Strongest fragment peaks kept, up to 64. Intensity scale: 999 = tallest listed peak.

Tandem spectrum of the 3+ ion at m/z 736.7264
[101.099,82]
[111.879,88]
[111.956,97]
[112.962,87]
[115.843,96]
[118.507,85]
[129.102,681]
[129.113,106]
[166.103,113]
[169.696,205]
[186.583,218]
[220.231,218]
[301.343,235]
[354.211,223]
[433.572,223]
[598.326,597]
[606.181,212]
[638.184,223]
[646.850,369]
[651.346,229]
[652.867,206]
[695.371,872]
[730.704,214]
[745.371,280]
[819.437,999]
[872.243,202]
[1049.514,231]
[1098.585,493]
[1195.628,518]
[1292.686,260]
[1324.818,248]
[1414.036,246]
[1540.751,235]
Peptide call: GAKPEPAPAPPPPGAKPEEDKK
Probability: 0.90
Alternatives: -
Modified residues: none
Calculated mass: 2207.1586 Da
Precursor mass error: -0.6 ppm
Share of listed intensity explained: 59%
Backbone bonds with an ion: 7 of 21
Residues whose order the peaks leave open: G1-P4, E5-A7, P8-A9, P13-K16, P17-K22
Peaks accounted for:
[101.099,82] none
[111.879,88] none
[111.956,97] none
[112.962,87] none
[115.843,96] none
[118.507,85] none
[129.102,681] y1-18
[129.113,106] none
[166.103,113] none
[169.696,205] none
[186.583,218] none
[220.231,218] none
[301.343,235] none
[354.211,223] b4
[433.572,223] none
[598.326,597] y11^2+
[606.181,212] none
[638.184,223] none
[646.850,369] y12^2+
[651.346,229] b7
[652.867,206] none
[695.371,872] y13^2+
[730.704,214] none
[745.371,280] y6
[819.437,999] b9
[872.243,202] none
[1049.514,231] none
[1098.585,493] y10
[1195.628,518] y11
[1292.686,260] y12
[1324.818,248] none
[1414.036,246] none
[1540.751,235] none

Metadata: Sample conditions: run type: standard. Acquired with HCD fragmentation. No biological sample was used; the peptides were synthesised.